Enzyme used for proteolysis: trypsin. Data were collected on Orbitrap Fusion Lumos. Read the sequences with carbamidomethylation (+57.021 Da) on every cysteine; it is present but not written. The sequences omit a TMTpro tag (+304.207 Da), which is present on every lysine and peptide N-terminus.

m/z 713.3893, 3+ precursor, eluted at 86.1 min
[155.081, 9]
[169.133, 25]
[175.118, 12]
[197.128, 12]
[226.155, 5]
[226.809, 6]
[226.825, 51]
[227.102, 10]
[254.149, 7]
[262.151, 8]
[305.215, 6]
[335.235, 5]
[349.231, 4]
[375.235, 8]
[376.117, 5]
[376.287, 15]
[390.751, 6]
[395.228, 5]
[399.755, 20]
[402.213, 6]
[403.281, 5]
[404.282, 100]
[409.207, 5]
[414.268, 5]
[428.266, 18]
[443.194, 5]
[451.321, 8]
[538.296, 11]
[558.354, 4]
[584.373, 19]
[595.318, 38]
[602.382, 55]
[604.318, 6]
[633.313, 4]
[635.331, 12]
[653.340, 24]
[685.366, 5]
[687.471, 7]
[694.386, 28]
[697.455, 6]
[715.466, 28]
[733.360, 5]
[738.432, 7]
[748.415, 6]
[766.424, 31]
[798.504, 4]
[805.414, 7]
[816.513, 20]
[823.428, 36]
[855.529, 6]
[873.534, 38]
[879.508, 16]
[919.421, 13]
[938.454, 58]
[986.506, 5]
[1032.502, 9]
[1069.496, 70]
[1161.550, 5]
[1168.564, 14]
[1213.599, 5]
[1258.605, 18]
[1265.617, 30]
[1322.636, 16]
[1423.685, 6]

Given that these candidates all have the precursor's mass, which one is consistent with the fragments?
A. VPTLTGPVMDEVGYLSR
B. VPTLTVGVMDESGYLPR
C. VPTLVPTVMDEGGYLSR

A
Match counts for b and y ions: 19 for A, 7 for B and 9 for C.

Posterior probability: 0.99
Marked peaks:
  404.282 b1+
  1069.496 y9+
  938.454 y8+
  602.382 b3+
  873.534 b6+
  595.318 y5+
  823.428 y7+
  1265.617 y11+
  694.386 y6+
  715.466 b4+
  169.133 PV-CO internal
  816.513 b5+
  584.373 b3-H2O+
  1322.636 y12+
  376.287 a1+
  1168.564 y10+
  175.118 y1+
  197.128 PV internal
  538.296 y4+
  155.081 GP internal
  262.151 y2+
  375.235 y3+
  687.471 a4+
  254.149 GPV internal
  805.414 y7-H2O+
  855.529 b6-H2O+
  305.215 tag ion
  1423.685 y13+
  697.455 b4-H2O+
  376.117 MDE internal
  443.194 PVMD internal
  633.313 y11++
  798.504 b5-H2O+